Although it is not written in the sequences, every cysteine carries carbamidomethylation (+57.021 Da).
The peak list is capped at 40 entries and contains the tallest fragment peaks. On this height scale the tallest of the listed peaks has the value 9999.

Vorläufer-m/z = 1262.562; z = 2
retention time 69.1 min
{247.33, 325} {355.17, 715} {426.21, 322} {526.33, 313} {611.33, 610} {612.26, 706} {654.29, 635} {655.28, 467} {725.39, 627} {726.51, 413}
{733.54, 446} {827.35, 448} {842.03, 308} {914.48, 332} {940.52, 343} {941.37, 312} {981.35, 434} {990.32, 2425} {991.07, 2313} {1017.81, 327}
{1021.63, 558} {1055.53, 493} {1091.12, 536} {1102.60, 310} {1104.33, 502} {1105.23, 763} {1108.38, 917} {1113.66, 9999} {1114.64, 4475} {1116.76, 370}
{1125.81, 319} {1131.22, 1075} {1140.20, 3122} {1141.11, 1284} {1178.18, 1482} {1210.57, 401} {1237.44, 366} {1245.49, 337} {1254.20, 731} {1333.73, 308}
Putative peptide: VAEPGAEATSSTGEESGSEHPPAVPM
Confidence: good, 90%
Modifications: none
Calculated monoisotopic mass: 2523.1071 Da
Share of listed intensity explained: 11%
Cleavages seen: 6 of 25
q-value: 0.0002
From protein: Ribosomal RNA processing protein 1 homolog B (RRP1B, Q14684)
Protein positions: 443-468
Observed mass: 2523.109 Da
Termini: one end was not made by the enzyme
Residues whose order the peaks leave open: V1-E7, T9-E14, G17-H20, P21-M26
Peak annotations:
{247.33, 325} [?] {355.17, 715} [?] {426.21, 322} [a5] {526.33, 313} [?] {611.33, 610} [y6] {612.26, 706} [?] {654.29, 635} [b7] {655.28, 467} [?] {725.39, 627} [b8] {726.51, 413} [?]
{733.54, 446} [?] {827.35, 448} [?] {842.03, 308} [?] {914.48, 332} [?] {940.52, 343} [?] {941.37, 312} [?] {981.35, 434} [?] {990.32, 2425} [?] {991.07, 2313} [?] {1017.81, 327} [?]
{1021.63, 558} [y10] {1055.53, 493} [y22-H2O++] {1091.12, 536} [?] {1102.60, 310} [?] {1104.33, 502} [?] {1105.23, 763} [?] {1108.38, 917} [y11] {1113.66, 9999} [?] {1114.64, 4475} [?] {1116.76, 370} [?]
{1125.81, 319} [?] {1131.22, 1075} [?] {1140.20, 3122} [?] {1141.11, 1284} [?] {1178.18, 1482} [?] {1210.57, 401} [?] {1237.44, 366} [y12] {1245.49, 337} [?] {1254.20, 731} [?] {1333.73, 308} [?]

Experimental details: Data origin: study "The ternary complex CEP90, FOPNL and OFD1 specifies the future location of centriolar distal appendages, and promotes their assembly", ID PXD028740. Source organism: Homo sapiens. Conditions of this sample: strain: HEK293 Flp-In T-REx; material: centrosome-nucleus complexes; extract: streptavidin pull-down (BioID). Protein cleavage by trypsin. The measurements used Orbitrap Fusion as the mass spectrometer and CID for fragmentation. Expect fragment mass errors of up to 0.5 m/z.